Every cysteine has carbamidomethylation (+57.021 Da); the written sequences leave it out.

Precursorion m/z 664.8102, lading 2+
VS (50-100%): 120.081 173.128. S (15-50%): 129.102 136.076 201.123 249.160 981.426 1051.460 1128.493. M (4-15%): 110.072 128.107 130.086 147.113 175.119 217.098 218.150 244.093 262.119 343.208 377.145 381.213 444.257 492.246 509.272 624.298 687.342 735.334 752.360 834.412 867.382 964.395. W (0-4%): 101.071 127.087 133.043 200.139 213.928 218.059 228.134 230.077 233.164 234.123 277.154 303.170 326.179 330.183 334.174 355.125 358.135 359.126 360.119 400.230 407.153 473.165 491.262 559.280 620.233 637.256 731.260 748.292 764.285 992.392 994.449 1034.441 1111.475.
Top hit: SIFNDQDQYAK
P(correct): 99%
Elemental formula: C58H85N15O21
Calculated monoisotopic mass: 1327.6044 Da
Mass error: +1.1 ppm
Intensity explained: 73%
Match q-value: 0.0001
Measured neutral mass: 1327.606 Da
Labelled peaks: 147.113 y(1)+, 218.150 y(2)+, 381.213 y(3)+, 509.272 y(4)+, 624.298 y(5)+, 752.360 y(6)+, 867.382 y(7)+, 981.426 y(8)+, 1128.493 y(9)+, 201.123 b(2)+, 1111.475 b(9)+, 129.102 y(1)-H2O+, 130.086 y(1)-NH3+, 200.139 y(2)-H2O+, 491.262 y(4)-H2O+, 492.246 y(4)-NH3+, 735.334 y(6)-NH3+, 964.395 y(8)-NH3+, 330.183 b(3)-H2O+, 173.128 a(2)+, 230.077 int ND, 234.123 int FN-CO, 244.093 int DQ, 262.119 int FN, 358.135 int NDQ, 377.145 int FND, 407.153 int DQY, 473.165 int NDQD, 101.071 Q immonium, 120.081 F immonium, 136.076 Y immonium
Likely interfering peptide: YIGCFQDTPAR/2 at m/z 664.31, with 175.119 y(1)+, 277.154 b(2)+, 334.174 b(3)+, 343.208 y(3)+, 444.257 y(4)+, 559.280 y(5)+, 687.342 y(6)+, 834.412 y(7)+, 1051.460 y(9)+

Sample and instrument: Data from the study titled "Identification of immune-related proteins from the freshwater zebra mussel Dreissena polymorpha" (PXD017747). Sample organism: Dreissena polymorpha. The digesting enzyme was trypsin. Tandem mass spectra were obtained on Q Exactive HF.